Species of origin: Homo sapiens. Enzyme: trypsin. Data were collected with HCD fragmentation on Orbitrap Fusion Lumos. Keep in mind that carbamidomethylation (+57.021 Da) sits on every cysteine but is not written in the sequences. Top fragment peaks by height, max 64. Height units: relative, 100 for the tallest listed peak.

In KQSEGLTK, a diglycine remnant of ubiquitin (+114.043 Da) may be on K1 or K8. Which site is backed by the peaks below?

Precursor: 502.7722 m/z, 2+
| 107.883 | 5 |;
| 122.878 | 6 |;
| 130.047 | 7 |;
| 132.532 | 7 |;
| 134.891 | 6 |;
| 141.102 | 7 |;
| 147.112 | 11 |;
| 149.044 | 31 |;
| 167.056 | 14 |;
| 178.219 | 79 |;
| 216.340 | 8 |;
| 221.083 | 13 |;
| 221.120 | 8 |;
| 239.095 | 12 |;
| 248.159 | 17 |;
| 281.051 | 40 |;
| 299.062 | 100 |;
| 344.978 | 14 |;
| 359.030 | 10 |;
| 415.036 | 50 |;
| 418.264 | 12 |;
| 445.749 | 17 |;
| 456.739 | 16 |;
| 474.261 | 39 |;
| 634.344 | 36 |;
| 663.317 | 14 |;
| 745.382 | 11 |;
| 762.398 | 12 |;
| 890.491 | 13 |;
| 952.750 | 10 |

The observation of y(2) at 248.159, y(4) at 418.264 and y(6) at 634.344 is consistent with K1 and inconsistent with K8. The modification is placed on K1, which gives K(+114.04)QSEGLTK.

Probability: 99%
Fragment ions: y(1) (147.112), y(2) (248.159), y(4) (418.264), y(6) (634.344), y(7) (762.398), y(7)-17 (745.382)